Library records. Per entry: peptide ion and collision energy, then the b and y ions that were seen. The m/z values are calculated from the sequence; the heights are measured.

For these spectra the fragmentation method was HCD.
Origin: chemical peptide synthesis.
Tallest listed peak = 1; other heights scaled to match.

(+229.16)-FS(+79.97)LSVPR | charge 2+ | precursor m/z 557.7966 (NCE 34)
175.119; 0.53 <y1>
272.172; 1.00 <y2>
371.240; 0.21 <y3>
377.239; 0.17 <b1>
458.272; 0.20 <y4>
544.237; 0.11 <b2>
571.356; 0.46 <y5>
657.321; 0.05 <b3>

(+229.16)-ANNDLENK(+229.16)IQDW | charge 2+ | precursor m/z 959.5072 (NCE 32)
205.097; 0.02 <y1>
301.207; 0.06 <b1>
415.250; 0.04 <b2>
529.293; 0.03 <b3>
644.320; 0.29 <b4>
679.377; 0.24 <b8++>
735.919; 0.25 <b9++>
757.404; 0.07 <b5>
799.949; 0.25 <b10++>
857.462; 1.00 <b11++>
886.447; 0.11 <b6>
918.525; 0.03 <y5>
1000.490; 0.07 <b7>
1032.568; 0.11 <y6>
1161.610; 0.04 <y7>
1274.694; 0.16 <y8>
1503.764; 0.04 <y10>
1617.807; 0.06 <y11>

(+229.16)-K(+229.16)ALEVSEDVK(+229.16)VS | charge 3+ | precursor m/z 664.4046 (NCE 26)
205.118; 0.02 <y2>
294.218; 0.08 <b1++>
329.736; 0.14 <b2++>
386.278; 0.40 <b3++>
450.800; 1.00 <b4++>
500.334; 0.74 <b5++>
543.850; 0.40 <b6++>
562.376; 0.28 <y3>
608.371; 0.38 <b7++>
661.445; 0.30 <y4>
665.885; 0.72 <b8++>
715.419; 0.20 <b9++>
776.472; 0.14 <y5>
900.592; 0.04 <b4>
905.514; 0.08 <y6>
992.546; 0.20 <y7>
1091.615; 0.10 <y8>
1220.657; 0.04 <y9>

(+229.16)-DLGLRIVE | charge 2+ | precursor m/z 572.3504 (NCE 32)
148.060; 0.09 <y1>
247.129; 0.16 <y2>
345.197; 0.41 <b1>
392.748; 0.75 <b5++>
449.290; 0.28 <b6++>
458.281; 0.12 <b2>
498.824; 1.00 <b7++>
515.303; 0.42 <b3>
516.314; 0.17 <y4>
628.387; 0.14 <b4>
629.398; 0.07 <y5>
686.420; 0.14 <y6>
799.504; 0.44 <y7>

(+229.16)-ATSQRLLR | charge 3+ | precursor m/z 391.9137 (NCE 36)
175.119; 1.00 <y1>
279.198; 0.03 <y4++>
288.203; 0.20 <y2>
301.207; 0.21 <b1>
386.743; 0.03 <y6++>
387.227; 0.28 <b5++>
401.287; 0.21 <y3>
402.255; 0.22 <b2>
437.267; 0.17 <y7++>
443.769; 0.10 <b6++>
489.287; 0.14 <b3>
500.311; 0.12 <b7++>
617.346; 0.06 <b4>

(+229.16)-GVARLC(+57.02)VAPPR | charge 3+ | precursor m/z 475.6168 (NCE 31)
175.119; 0.24 <y1>
185.116; 0.04 <y3++>
220.634; 0.02 <y4++>
272.172; 0.04 <y2>
287.192; 0.02 <b1>
307.203; 0.19 <b4++>
350.184; 0.03 <y6++>
363.745; 0.03 <b5++>
369.224; 0.28 <y3>
386.260; 0.08 <b2>
406.726; 0.01 <y7++>
440.262; 0.39 <y4>
443.760; 0.17 <b6++>
457.297; 0.07 <b3>
484.777; 0.02 <y8++>
493.294; 0.29 <b7++>
520.295; 0.04 <y9++>
528.813; 1.00 <b8++>
539.330; 0.23 <y5>
569.829; 0.03 <y10++>
577.339; 0.20 <b9++>
625.866; 0.14 <b10++>
699.361; 0.17 <y6>
812.445; 0.13 <y7>
968.546; 0.02 <y8>
1039.583; 0.02 <y9>
1056.619; 0.03 <b8>

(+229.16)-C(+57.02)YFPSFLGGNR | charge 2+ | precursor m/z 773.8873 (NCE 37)
175.119; 0.57 <y1>
289.162; 0.05 <y2>
346.183; 0.05 <y3>
390.201; 1.00 <b1>
403.205; 0.17 <y4>
516.289; 0.14 <y5>
553.264; 0.75 <b2>
663.357; 0.06 <y6>
700.333; 0.83 <b3>
750.389; 0.08 <y7>
797.385; 0.03 <b4>
847.442; 0.71 <y8>
884.417; 0.24 <b5>
994.510; 0.25 <y9>
1031.486; 0.21 <b6>
1144.570; 0.06 <b7>
1157.574; 0.27 <y10>
1201.591; 0.03 <b8>
1372.656; 0.10 <b10>

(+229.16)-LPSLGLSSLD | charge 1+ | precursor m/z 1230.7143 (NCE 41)
247.129; 0.03 <y2>
343.254; 1.00 <b1>
527.339; 0.32 <b3>
640.423; 0.12 <b4>
697.445; 0.22 <b5>
810.529; 0.05 <b6>
897.561; 0.03 <b7>

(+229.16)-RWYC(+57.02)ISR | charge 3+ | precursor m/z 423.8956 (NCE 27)
175.119; 0.77 <y1>
188.121; 0.05 <y3++>
193.639; 0.48 <b1++>
262.151; 0.69 <y2>
268.136; 0.25 <y4++>
286.679; 0.14 <b2++>
349.668; 0.05 <y5++>
368.211; 0.20 <b3++>
375.235; 1.00 <y3>
386.271; 0.14 <b1>
448.226; 0.52 <b4++>
504.768; 0.30 <b5++>
535.266; 0.81 <y4>
548.284; 0.58 <b6++>
698.329; 0.16 <y5>
735.414; 0.03 <b3>
884.408; 0.10 <y6>

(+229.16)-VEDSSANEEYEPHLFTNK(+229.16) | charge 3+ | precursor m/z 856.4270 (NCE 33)
329.239; 0.10 <b1>
376.276; 0.18 <y1>
458.281; 0.09 <b2>
490.319; 0.22 <y2>
494.793; 0.16 <y6++>
543.319; 0.73 <y7++>
573.308; 0.34 <b3>
591.366; 0.46 <y3>
660.340; 0.08 <b4>
689.372; 0.05 <y9++>
738.435; 1.00 <y4>
747.372; 0.17 <b5>
753.893; 0.04 <y10++>
818.409; 0.32 <b6>
851.519; 0.67 <y5>
858.881; 0.35 <b13++>
915.423; 0.11 <b14++>
932.452; 0.20 <b7>
988.578; 0.19 <y6>
988.957; 0.06 <b15++>
1061.495; 0.17 <b8>
1085.630; 0.39 <y7>
1190.537; 0.41 <b9>
1214.673; 0.05 <y8>
1353.601; 0.18 <b10>
1377.736; 0.02 <y9>
1482.643; 0.45 <b11>

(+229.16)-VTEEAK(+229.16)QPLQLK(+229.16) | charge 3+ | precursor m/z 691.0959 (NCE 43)
329.239; 0.74 <b1>
376.276; 1.00 <y1>
430.286; 0.29 <b2>
489.360; 0.63 <y2>
558.837; 0.58 <b6++>
559.329; 0.66 <b3>
617.418; 0.42 <y3>
622.866; 0.60 <b7++>
656.939; 0.06 <y7++>
671.393; 0.11 <b8++>
688.371; 0.57 <b4>
692.458; 0.09 <y8++>
727.935; 0.10 <b9++>
730.502; 0.17 <y4>
756.979; 0.05 <y9++>
759.409; 0.33 <b5>
791.964; 0.16 <b10++>
827.555; 0.81 <y5>
848.506; 0.03 <b11++>
872.024; 0.08 <y11++>
955.614; 0.07 <y6>
1116.667; 0.07 <b6>